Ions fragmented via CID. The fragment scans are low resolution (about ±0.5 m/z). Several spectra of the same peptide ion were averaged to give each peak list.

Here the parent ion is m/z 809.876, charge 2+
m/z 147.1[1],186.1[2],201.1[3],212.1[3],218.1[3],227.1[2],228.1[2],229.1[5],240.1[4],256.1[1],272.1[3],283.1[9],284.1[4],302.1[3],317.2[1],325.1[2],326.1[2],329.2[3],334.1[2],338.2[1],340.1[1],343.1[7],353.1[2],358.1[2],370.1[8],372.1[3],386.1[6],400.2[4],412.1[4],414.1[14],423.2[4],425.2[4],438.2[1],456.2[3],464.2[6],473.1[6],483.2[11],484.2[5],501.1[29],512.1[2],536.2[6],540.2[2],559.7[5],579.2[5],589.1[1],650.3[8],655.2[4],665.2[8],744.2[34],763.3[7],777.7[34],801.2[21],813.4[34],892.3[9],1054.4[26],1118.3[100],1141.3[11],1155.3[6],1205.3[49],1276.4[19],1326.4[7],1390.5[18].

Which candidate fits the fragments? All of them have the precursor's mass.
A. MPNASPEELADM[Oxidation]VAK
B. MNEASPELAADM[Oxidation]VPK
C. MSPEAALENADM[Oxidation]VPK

Selected: A, MPNASPEELADM[Oxidation]VAK. Matched b and y ion counts: 19 for A, 4 for B and 4 for C.

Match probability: 99%
Fragment assignments: 1118.3 y_10 | 1205.3 y_11 | 744.2 y_14++ | 501.1 b_5 | 1276.4 y_12 | 1390.5 y_13 | 414.1 b_4 | 483.2 b_5-H2O | 892.3 y_8 | 650.3 y_6 | 763.3 y_7 | 343.1 b_3 | 464.2 y_4 | 473.1 a_5 | 386.1 a_4 | 1155.3 b_11 | 229.1 b_2 | 579.2 y_5 | 559.7 y_10++ | 218.1 y_2